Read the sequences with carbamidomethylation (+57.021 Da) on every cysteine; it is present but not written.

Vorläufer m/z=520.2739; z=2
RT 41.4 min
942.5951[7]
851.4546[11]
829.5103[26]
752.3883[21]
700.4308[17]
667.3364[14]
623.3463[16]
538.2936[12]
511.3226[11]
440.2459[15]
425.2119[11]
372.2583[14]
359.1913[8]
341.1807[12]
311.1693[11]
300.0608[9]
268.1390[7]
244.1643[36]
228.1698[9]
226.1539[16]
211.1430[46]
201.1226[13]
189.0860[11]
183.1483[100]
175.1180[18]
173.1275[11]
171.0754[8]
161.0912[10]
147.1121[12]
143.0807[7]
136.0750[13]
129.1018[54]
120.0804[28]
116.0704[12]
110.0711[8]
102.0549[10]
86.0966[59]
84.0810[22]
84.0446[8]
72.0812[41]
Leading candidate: STVESIFTR
Confidence: high, 99%
Alternative assignments: nothing close
PTMs: none
Chemical formula: C45H74N12O16
Calculated mass: 1038.5346 Da
Mass error: -1.3 ppm
Protein match: Uncharacterized protein (PHATRDRAFT_47032, B7G280)
Species: Phaeodactylum tricornutum
Annotated peaks:
942.5951[7] = ?
851.4546[11] = y7
829.5103[26] = ?
752.3883[21] = y6
700.4308[17] = ?
667.3364[14] = ?
623.3463[16] = y5
538.2936[12] = ?
511.3226[11] = ?
440.2459[15] = ?
425.2119[11] = ?
372.2583[14] = ?
359.1913[8] = ?
341.1807[12] = ?
311.1693[11] = ?
300.0608[9] = ?
268.1390[7] = ?
244.1643[36] = ?
228.1698[9] = ?
226.1539[16] = ?
211.1430[46] = ?
201.1226[13] = ?
189.0860[11] = b2
183.1483[100] = ?
175.1180[18] = y1
173.1275[11] = ?
171.0754[8] = b2-H2O
161.0912[10] = a2
147.1121[12] = ?
143.0807[7] = ?
136.0750[13] = ?
129.1018[54] = ?
120.0804[28] = imm(F)
116.0704[12] = ?
110.0711[8] = ?
102.0549[10] = imm(E)
86.0966[59] = imm(L/I)
84.0810[22] = ?
84.0446[8] = imm(E-H2O)
72.0812[41] = imm(V)

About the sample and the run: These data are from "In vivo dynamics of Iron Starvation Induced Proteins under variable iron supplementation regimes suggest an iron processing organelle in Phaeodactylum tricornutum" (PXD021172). The sample material stems from Phaeodactylum tricornutum. Recorded for this sample: material: cells. Digestion enzyme: trypsin. The data come from Q Exactive Plus.